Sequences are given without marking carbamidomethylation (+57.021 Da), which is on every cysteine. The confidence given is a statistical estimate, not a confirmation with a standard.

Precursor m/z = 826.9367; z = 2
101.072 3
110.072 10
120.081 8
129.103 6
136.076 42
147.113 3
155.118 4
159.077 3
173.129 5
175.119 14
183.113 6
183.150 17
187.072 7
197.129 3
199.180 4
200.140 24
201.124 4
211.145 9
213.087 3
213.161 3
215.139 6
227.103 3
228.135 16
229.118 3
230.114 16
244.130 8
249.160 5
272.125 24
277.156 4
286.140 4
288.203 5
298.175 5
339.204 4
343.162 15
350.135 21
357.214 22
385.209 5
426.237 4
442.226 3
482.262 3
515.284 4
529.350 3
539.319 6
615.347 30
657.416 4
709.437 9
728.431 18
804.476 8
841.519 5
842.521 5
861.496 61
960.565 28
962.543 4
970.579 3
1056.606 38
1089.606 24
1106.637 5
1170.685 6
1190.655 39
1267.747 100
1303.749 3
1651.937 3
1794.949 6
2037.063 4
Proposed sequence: GEYLTEVGFQQLLR (confident)
Modified residues: none
Chemical formula: C75H117N19O23
Calculated mass: 1651.8570 Da
Mass error: +1.1 ppm
Intensity explained: 36%
Bond coverage: 10 of 13
Taxon: Trypanosoma brucei
Order not fixed by the main ion series: G1-E2, F9-Q10, Q11-L12
Annotation: 175.119 [y1]; 288.203 [y2]; 529.350 [y4]; 804.476 [y6]; 861.496 [y7]; 960.565 [y8]; 1089.606 [y9]; 1190.655 [y10]; 1303.749 [y11]; 187.072 [b2]; 350.135 [b3]; 159.077 [a2]; 286.140 [int. EVG]; 101.072 [imm Q]; 120.081 [imm F]; 136.076 [imm Y]

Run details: The sample under study is from Trypanosoma brucei. The sample: material: cells; time: bloodstream form. Protease used: trypsin. The measurements were made on Q Exactive. Processing: isotope clusters collapsed and converted to charge 1; other peaks left as measured.